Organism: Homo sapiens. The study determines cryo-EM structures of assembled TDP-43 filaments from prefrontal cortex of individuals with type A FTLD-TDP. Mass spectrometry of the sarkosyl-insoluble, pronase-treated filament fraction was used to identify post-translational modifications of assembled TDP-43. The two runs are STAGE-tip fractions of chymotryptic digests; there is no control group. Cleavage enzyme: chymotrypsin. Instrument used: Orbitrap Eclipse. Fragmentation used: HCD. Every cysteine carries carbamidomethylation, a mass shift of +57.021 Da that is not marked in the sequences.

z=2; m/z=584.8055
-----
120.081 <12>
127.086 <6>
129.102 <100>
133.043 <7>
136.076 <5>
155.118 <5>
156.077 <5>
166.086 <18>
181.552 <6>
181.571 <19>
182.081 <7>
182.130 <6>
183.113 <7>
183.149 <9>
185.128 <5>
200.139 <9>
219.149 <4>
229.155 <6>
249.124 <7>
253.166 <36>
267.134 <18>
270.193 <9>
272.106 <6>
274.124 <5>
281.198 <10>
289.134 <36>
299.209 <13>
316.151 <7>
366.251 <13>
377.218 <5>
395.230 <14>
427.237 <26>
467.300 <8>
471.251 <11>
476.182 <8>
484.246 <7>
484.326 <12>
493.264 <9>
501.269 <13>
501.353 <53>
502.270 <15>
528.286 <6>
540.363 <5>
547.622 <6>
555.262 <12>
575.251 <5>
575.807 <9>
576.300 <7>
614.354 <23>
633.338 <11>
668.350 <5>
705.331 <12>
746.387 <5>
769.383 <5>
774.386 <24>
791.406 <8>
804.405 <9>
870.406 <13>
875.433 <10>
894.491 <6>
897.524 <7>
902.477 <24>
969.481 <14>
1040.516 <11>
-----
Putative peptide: KAVSDICKTF, probability 99%
Modifications: only the fixed ones
Formula: C51H85N13O16S
Calculated mass: 1167.5958 Da
Precursor mass error: +0.6 ppm
Intensity explained: 41%
Bonds covered: 8 of 9
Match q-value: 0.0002
Protein match: Fermitin family homolog 2 (FERMT2, Q96AC1)
Position in protein: 121-130
Species: Homo sapiens
Precursor neutral mass: 1167.596 Da
Order not fixed by the main ion series: S4-D5
Marked peaks: 166.086 y1+, 267.134 y2+, 395.230 y3+, 555.262 y4+, 668.350 y5+, 870.406 y7+, 969.481 y8+, 1040.516 y9+, 200.139 b2+, 299.209 b3+, 501.269 b5+, 614.354 b6+, 774.386 b7+, 902.477 b8+, 502.270 b9++, 249.124 y2-H2O+, 377.218 y3-H2O+, 182.130 b2-H2O+, 183.113 b2-NH3+, 281.198 b3-H2O+, 484.246 b5-NH3+, 493.264 b9-H2O++, 746.387 a7+, 575.807 p-H2O++, 576.300 p-NH3++, 316.151 internal-SDI, 476.182 internal-SDIC, 120.081 Imm-F, 133.043 Imm-C(cam)